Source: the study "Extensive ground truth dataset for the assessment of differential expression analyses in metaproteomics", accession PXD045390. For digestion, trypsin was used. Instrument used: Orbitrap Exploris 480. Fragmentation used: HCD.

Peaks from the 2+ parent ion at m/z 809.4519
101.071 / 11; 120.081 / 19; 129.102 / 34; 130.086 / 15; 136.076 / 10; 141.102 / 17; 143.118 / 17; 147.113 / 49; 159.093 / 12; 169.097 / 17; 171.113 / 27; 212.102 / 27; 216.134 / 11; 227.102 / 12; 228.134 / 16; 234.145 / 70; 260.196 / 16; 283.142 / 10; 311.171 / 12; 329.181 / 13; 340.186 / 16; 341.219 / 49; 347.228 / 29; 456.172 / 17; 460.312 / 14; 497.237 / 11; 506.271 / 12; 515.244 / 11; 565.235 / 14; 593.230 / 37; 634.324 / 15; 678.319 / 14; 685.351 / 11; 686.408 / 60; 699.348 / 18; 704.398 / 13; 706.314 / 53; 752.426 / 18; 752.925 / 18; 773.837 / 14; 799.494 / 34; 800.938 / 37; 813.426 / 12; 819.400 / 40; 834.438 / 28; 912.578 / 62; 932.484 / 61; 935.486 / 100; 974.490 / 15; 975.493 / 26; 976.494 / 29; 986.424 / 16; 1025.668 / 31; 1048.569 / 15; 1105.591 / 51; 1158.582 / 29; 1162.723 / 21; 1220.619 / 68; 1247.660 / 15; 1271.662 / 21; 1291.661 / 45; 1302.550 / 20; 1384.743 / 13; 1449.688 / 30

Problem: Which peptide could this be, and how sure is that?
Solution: NPDEHIILPEIISK
Probability correct: 0.90

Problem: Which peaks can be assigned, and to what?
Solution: {"129.102": "y1-H2O+", "130.086": "y1-NH3+", "147.113": "y1+", "212.102": "b2+", "216.134": "y2-H2O+", "227.102": "PE internal", "234.145": "y2+", "340.186": "LPE internal", "347.228": "y3+", "456.172": "b4+", "460.312": "y4+", "506.271": "b9-H2O++", "565.235": "a5+", "593.230": "b5+", "678.319": "a6+", "686.408": "y6+", "706.314": "b6+", "752.426": "y13++", "752.925": "y13++ isotope", "799.494": "y7+", "800.938": "parent-NH3++", "819.400": "b7+", "912.578": "y8+", "932.484": "b8+", "1025.668": "y9+", "1158.582": "b10+", "1162.723": "y10+", "1271.662": "b11+", "1384.743": "b12+"}
Another precursor seems to contribute: VAGTADGITSLQMDIK (2+, m/z 810.41): b2+ 171.113, b3+ 228.134, y2+ 260.196, b4+ 329.181, b6+ 515.244, y5+ 634.324, b8+ 685.351, y7+ 834.438, y8+ 935.486, y9+ 1048.569, y10+ 1105.591, y11+ 1220.619, y12+ 1291.661